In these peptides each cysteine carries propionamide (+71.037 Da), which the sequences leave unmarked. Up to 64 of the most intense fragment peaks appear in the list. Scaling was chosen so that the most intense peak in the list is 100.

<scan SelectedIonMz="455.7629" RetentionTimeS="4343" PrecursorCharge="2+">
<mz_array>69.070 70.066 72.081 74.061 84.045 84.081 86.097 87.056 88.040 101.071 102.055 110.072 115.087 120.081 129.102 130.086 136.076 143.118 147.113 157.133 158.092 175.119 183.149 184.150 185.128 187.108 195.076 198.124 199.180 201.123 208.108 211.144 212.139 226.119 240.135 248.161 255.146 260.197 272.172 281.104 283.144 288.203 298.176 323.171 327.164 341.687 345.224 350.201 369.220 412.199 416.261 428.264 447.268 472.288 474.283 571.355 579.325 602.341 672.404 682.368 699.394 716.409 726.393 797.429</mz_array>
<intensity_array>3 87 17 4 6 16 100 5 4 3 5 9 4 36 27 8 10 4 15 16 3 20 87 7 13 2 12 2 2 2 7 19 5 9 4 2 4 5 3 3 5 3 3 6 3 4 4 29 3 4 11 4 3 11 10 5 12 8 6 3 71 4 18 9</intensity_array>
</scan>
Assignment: IAFYAGLR
Conf.: 0.99
Also possible: none found
Monoisotopic mass: 909.5072 Da
Precursor error: +4.4 ppm
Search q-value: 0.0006
Protein match: Complement C1q-like protein 4 (C1QL4, Q86Z23)
Residues: 110-117
Organism: Homo sapiens
Precursor neutral mass: 909.511 Da
Stretches of unproven order: none
Fragment assignments: 86.097 (imm(L/I)), 120.081 (imm(F)), 175.119 (y1), 726.393 (y6), 157.133 (a2), 185.128 (b2), 579.325 (y5), 416.261 (y4), 136.076 (imm(Y)), 797.429 (y7), 345.224 (y3), 288.203 (y2), 158.092 (y1-NH3)

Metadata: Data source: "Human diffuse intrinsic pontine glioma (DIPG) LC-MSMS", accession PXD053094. Taxon: Homo sapiens. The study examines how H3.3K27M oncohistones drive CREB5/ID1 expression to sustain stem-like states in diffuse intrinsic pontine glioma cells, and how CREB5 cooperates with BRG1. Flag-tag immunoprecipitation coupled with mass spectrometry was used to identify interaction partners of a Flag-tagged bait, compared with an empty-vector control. Proteolysis was carried out with trypsin. Fragmentation: HCD; instrument: Q Exactive HF.